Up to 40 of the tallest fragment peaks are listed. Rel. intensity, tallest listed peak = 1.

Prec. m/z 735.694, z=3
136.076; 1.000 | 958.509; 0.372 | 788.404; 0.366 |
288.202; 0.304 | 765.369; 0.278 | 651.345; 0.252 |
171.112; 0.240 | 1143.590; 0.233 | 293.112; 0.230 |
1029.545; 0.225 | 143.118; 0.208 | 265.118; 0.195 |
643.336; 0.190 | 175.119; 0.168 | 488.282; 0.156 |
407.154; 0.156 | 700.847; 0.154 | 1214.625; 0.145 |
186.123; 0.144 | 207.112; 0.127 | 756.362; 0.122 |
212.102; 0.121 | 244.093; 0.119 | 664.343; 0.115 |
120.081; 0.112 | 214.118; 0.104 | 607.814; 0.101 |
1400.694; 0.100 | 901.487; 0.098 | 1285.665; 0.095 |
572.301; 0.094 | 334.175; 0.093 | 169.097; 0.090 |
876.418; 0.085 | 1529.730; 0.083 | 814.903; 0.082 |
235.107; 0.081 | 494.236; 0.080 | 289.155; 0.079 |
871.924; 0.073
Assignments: imm(Y) at 136.076, a2 at 143.118, b2 at 171.112, y1 at 175.119, internal NV-CO at 186.123, internal AY-CO at 207.112, internal NV at 214.118, internal AY at 235.107, internal EN at 244.093, internal YE-CO at 265.118, y2 at 288.202, internal YE at 293.112, b3 at 334.175, internal YEN at 407.154, y4 at 488.282, y10 2+ at 572.301, y11 2+ at 607.814, y12 2+ at 643.336, y5 at 651.345, y13 2+ at 700.847, y14-H2O 2+ at 756.362, y14 2+ at 765.369, y6 at 788.404, y15 2+ at 814.903, y16 2+ at 871.924, y7 at 901.487, y8 at 958.509, y9 at 1029.545, y10 at 1143.590, y11 at 1214.625, y12 at 1285.665, y13 at 1400.694, y14 at 1529.730
Assignment: VAYENVEDAANAGLHYAELR (high)
Theoretical neutral mass: 2204.0498 Da; Explained intensity: 90%; Bonds covered: 17 of 19; Order not fixed by the main ion series: V1-A2, A17-E18

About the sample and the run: The proteins had been digested by trypsin. Instrument: Q Exactive (fragmentation by HCD).